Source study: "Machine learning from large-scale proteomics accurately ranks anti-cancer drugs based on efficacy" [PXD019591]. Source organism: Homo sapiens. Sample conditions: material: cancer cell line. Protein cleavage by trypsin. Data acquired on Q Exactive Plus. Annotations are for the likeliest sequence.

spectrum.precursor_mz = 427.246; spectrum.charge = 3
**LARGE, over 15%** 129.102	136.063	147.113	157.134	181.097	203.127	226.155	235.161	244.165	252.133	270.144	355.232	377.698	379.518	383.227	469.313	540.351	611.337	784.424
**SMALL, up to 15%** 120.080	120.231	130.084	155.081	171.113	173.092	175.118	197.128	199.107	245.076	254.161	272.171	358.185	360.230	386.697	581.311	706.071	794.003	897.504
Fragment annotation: 129.102 [y(1)-H2O] | 147.113 [y(1)] | 155.081 [int TA-H2O] | 171.113 [a(2)] | 173.092 [int TA] | 181.097 [b(2)-H2O] | 199.107 [b(2)] | 226.155 [y(2)-H2O] | 235.161 [y(4)²⁺] | 244.165 [y(2)] | 245.076 [int DE] | 252.133 [b(3)-H2O] | 270.144 [b(3)] | 355.232 [y(3)-NH3] | 383.227 [b(4)] | 469.313 [y(4)] | 540.351 [y(5)] | 611.337 [b(6)] | 784.424 [y(7)] | 897.504 [y(8)]
Putative peptide: PTAILDEAPKPK
Confidence in the match: almost certain
Also possible: none
Modified residues: none
Chemical formula: C58H98N14O18
Intensity explained: 72%
Bond coverage: 9 of 11
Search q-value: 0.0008
Protein: Splicing factor YJU2 (YJU2, Q9BW85)
Location: 230-241
Species: Homo sapiens
Observed mass: 1278.716 Da
Cleavage: one end was not made by the enzyme
Order not fixed by the main ion series: P1-T2, P9-K10